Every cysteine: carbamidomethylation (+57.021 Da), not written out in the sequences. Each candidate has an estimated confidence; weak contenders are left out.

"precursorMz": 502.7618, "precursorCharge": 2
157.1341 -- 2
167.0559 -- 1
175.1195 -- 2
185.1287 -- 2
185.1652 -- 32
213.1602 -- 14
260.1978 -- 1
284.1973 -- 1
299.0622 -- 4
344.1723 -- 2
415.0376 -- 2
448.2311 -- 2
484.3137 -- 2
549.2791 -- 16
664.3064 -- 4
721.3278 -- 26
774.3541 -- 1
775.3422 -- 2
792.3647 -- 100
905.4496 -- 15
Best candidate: VLAGDTSWR, high, 99%
Mods: none; Elemental formula: C44H69N13O14; Explained intensity: 95%; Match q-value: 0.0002; Organism: Trichoplusia ni; Observed mass: 1003.509 Da; Stretches of unproven order: S7-W8
Fragment ions: int LA-CO = 157.1341; y1 = 175.1195; int LA = 185.1287; a2 = 185.1652; b2 = 213.1602; b3 = 284.1973; y2-NH3 = 344.1723; y3 = 448.2311; y4 = 549.2791; y5 = 664.3064; y6 = 721.3278; y7-H2O = 774.3541; y7-NH3 = 775.3422; y7 = 792.3647; y8 = 905.4496

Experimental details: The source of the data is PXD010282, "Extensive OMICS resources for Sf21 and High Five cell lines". Species listed for the study: Spodoptera frugiperda and Trichoplusia ni. The sample: strain: High Five; material: cells; extract: tryptic peptides, high pH reversed-phase prefractionated; method: MaxQuant Andromeda peak list, HCD FTMS. The enzyme used for digestion was trypsin. The peak lists were processed by MaxQuant, which moves fragments of known charge to their 1+ m/z.